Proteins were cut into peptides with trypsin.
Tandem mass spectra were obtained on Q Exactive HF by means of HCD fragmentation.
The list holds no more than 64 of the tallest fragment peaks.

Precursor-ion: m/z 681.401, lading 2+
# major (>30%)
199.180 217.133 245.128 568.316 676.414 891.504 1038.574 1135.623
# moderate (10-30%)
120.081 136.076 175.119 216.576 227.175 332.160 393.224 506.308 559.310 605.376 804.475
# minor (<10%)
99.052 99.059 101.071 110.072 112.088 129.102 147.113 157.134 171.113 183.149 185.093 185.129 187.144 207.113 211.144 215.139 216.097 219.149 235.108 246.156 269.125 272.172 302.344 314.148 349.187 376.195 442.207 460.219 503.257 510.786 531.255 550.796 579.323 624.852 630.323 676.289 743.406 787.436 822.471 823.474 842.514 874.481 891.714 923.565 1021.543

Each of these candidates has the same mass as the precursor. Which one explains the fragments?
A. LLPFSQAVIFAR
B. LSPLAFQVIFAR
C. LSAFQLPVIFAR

Answer: A, LLPFSQAVIFAR. The matched b and y ions number 13 for A, 6 for B and 6 for C.

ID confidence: very strong
Peak labels: Q immonium at 101.071, R-NH3 immonium at 112.088, F immonium at 120.081, internal AV at 171.113, y(1) at 175.119, internal LP-CO at 183.149, a(2) at 199.180, internal FS-CO at 207.113, internal LP at 211.144, internal SQ at 216.097, internal PF-CO at 217.133, b(2) at 227.175, internal FS at 235.108, internal PF at 245.128, y(2) at 246.156, internal PFS-H2O at 314.148, internal PFS at 332.160, y(3)-NH3 at 376.195, y(3) at 393.224, internal PFSQ at 460.219, y(4) at 506.308, y(9)-H2O(2+) at 510.786, internal PFSQA at 531.255, y(10)-H2O(2+) at 559.310, y(10)(2+) at 568.316, y(5) at 605.376, y(11)(2+) at 624.852, internal PFSQAV at 630.323, y(6) at 676.414, y(7) at 804.475, y(8)-NH3 at 874.481, y(8) at 891.504, y(9)-NH3 at 1021.543, y(9) at 1038.574, y(10) at 1135.623